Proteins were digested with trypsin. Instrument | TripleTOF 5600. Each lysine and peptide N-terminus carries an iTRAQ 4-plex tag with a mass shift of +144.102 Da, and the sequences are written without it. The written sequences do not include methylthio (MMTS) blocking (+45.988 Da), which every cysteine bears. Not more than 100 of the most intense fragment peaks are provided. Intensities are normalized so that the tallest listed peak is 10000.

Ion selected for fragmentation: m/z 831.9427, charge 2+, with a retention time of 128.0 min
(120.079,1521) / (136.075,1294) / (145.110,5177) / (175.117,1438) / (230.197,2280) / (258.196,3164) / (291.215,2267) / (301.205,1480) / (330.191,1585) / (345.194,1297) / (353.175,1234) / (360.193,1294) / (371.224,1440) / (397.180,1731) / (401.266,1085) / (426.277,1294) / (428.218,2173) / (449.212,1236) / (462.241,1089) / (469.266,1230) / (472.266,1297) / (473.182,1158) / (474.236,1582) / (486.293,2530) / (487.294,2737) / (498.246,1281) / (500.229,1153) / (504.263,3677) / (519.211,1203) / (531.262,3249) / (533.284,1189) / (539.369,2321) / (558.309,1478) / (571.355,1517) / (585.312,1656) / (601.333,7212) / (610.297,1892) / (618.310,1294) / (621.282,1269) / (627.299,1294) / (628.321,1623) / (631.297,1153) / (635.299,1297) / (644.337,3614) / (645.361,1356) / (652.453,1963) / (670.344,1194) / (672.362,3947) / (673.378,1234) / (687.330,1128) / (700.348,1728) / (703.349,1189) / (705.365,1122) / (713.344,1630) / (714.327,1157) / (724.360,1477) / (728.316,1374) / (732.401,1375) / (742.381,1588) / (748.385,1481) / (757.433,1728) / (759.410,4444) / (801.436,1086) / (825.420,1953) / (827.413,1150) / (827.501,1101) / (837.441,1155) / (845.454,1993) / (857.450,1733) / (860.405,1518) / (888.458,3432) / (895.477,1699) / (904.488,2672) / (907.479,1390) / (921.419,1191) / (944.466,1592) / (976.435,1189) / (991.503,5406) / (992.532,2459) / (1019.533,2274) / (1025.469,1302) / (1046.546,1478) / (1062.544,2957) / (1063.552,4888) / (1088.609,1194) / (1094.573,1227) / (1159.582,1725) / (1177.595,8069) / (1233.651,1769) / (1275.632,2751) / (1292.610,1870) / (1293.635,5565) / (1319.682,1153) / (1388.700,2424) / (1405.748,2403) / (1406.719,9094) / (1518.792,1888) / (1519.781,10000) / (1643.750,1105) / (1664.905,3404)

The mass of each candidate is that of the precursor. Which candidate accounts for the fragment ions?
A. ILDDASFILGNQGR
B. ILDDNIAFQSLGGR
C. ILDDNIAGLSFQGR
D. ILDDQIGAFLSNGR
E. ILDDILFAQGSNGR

Select A (ILDDASFILGNQGR). Ion matches (b and y): 15 for A, 7 for B, 7 for C, 6 for D and 7 for E.

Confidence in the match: confident
Fragment matches: 175.117 -> y1; 360.193 -> y3; 474.236 -> y4; 531.262 -> y5; 644.337 -> y6; 757.433 -> y7; 904.488 -> y8; 991.503 -> y9; 1062.544 -> y10; 1177.595 -> y11; 1292.610 -> y12; 703.349 -> y13(2+); 258.196 -> b1; 486.293 -> b3; 601.333 -> b4; 672.362 -> b5; 759.410 -> b6; 1019.533 -> b8; 1159.582 -> y11-18; 1388.700 -> y13-17; 888.458 -> b7-18; 230.197 -> a1; 120.079 -> imm F